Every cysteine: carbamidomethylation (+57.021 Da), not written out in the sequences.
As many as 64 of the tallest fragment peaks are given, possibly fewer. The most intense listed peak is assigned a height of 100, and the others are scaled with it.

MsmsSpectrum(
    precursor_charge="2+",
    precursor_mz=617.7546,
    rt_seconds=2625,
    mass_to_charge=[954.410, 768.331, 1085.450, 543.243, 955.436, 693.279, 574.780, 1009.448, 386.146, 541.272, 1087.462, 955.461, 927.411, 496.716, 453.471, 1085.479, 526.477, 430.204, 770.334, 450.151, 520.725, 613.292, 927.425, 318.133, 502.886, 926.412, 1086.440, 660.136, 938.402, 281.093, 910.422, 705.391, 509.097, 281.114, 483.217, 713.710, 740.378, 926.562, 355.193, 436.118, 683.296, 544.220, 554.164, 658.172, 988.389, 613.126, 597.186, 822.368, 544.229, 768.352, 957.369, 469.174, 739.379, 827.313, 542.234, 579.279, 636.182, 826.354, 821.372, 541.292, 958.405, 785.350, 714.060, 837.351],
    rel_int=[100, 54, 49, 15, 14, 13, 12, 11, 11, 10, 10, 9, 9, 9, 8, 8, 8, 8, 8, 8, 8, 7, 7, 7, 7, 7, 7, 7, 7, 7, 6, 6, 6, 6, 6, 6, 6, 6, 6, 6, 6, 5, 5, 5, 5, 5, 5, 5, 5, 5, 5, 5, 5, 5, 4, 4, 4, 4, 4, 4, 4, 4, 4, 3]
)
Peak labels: 954.410 b7; 768.331 b6; 1085.450 b8; 693.279 y5; 386.146 a3; 541.272 internal KPEW; 926.412 a7; 544.220 internal PEWM; 542.234 b4; 821.372 y6
Candidate: Y[Phospho]GIKPEWMM
Match probability: 0.99
Other candidates: none
Modified residues: phosphorylation on Y1; Precursor mass error: -1.4 ppm; Intensity explained: 42%; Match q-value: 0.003; Termini: one end was not made by the enzyme; Order not fixed by the main ion series: Y1-I3, P5-E6

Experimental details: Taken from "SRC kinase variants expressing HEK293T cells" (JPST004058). The sample derives from Homo sapiens. HEK293T cells expressing GFP-fused SRC kinase domain variants were compared with GFP-only control cells. Phosphopeptides were enriched and analysed by phosphoproteomics to study the effects of the variants. Sample details: strain: HEK293T; material: cell lysate; extract: TiO2 phosphopeptide enrichment. Cleaved with trypsin.